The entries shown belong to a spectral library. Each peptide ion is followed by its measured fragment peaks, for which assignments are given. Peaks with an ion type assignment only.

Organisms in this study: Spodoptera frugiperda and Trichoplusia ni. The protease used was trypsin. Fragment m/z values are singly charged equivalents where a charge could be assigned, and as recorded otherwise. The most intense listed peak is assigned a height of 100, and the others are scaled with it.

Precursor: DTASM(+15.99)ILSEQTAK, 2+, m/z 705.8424
"1130.607","11" y11-64
"1123.565","13" y10
"1059.569","29" y10-64
"1036.533","13" y9
"972.535","18" y9-64
"889.498","61" y8
"871.491","8" y8-18
"776.414","100" y7
"758.403","11" y7-18
"663.330","88" y6
"617.258","6" b6-18
"576.299","21" y5
"522.185","9" b5
"504.175","19" b5-18
"447.256","23" y4
"446.188","7" int SEQT
"430.231","13" y4-17
"429.246","9" y4-18
"419.196","8" int ASM(+15.99)I
"375.150","19" b4
"374.212","6" int M(+15.99)IL
"357.141","26" b4-18
"348.158","19" int SM(+15.99)I
"345.140","10" int SEQ
"319.197","36" y3
"306.112","20" int ASM(+15.99)
"288.120","10" b3
"270.108","68" b3-18
"235.075","42" int SM(+15.99)
"218.150","21" y2
"217.082","43" b2
"217.064","10" int SM(+15.99)-18
"199.071","98" b2-18
"189.087","38" a2
"159.076","8" int AS
"147.113","27" y1
"130.086","12" y1-17
"129.102","22" y1-18
ID confidence: very high, 99%

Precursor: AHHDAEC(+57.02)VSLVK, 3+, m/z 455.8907
"821.298","15" b7
"661.268","28" b6
"633.272","10" a6
"532.224","15" b5
"504.231","23" a5
"461.189","24" b4
"453.171","9" int HDAE
"446.297","29" y4
"359.265","7" y3
"346.162","14" b3
"328.151","14" b3-18
"324.129","10" int HDA
"266.616","14" b5(2+)
"246.181","34" y2
"231.098","28" b4(2+)
"209.103","23" b2
"147.113","59" y1
"133.043","43" imm(C(cam))
"130.086","47" y1-17
"129.102","69" y1-18
"110.071","100" imm(H)
ID confidence: very high, 99%

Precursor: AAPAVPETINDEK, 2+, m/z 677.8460
"1115.558","5" y10
"1044.520","6" y9
"945.451","100" y8
"927.442","4" y8-18
"848.399","5" y7
"719.357","14" y6
"670.303","11" int PETIND
"618.309","6" y5
"505.224","15" y4
"410.240","6" b5
"382.246","7" a5
"339.203","13" int APAV
"328.149","10" int PET
"311.172","27" b4
"310.140","4" int PET-18
"283.176","6" a4
"276.155","6" y2
"268.165","37" int PAV
"258.145","6" y2-18
"240.134","18" b3
"147.113","13" y1
"143.081","4" b2
"130.086","8" y1-17
"129.102","26" y1-18
"115.087","9" a2
ID confidence: very high, 99%

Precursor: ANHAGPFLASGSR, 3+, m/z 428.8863
"695.326","37" b7
"678.305","7" b7-17
"667.332","40" a7
"590.326","18" y6
"548.261","6" b6
"477.242","92" y5
"460.219","7" y5-17
"459.230","12" y5-18
"451.206","26" b5
"406.205","78" y4
"394.185","21" b4
"380.167","8" int NHAG
"323.146","24" b3
"319.172","25" y3
"305.134","7" b3-18
"302.146","9" y3-17
"274.633","7" b6(2+)
"245.126","13" y2-17
"209.105","12" int HA
"185.129","7" int LA
"175.119","49" y1
"159.077","11" int AS
"158.092","21" a2
"157.134","13" int LA-28
"155.082","7" int GP
"131.082","6" int AS-28
"120.081","60" imm(F)
"112.087","8" imm(R-17)
"110.072","100" imm(H)
ID confidence: very high, 99%

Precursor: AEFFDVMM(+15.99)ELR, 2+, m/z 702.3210
"1139.553","17" y9-64
"1056.481","9" y8
"992.484","26" y8-64
"909.417","20" y7
"845.417","36" y7-64
"794.392","9" y6
"730.393","19" y6-64
"695.320","16" y5
"631.325","20" y5-64
"564.279","7" y4
"500.281","6" y4-64
"417.247","4" y3
"410.171","10" int FFD
"399.235","3" y3-18
"348.156","10" b3
"295.145","4" int FF
"288.203","17" y2
"267.149","20" int FF-28
"263.102","5" int FD
"215.101","5" int DV
"201.087","51" b2
"187.107","4" int DV-28
"175.119","31" y1
"173.092","30" a2
"158.092","4" y1-17
"120.081","100" imm(F)
ID confidence: high, 95%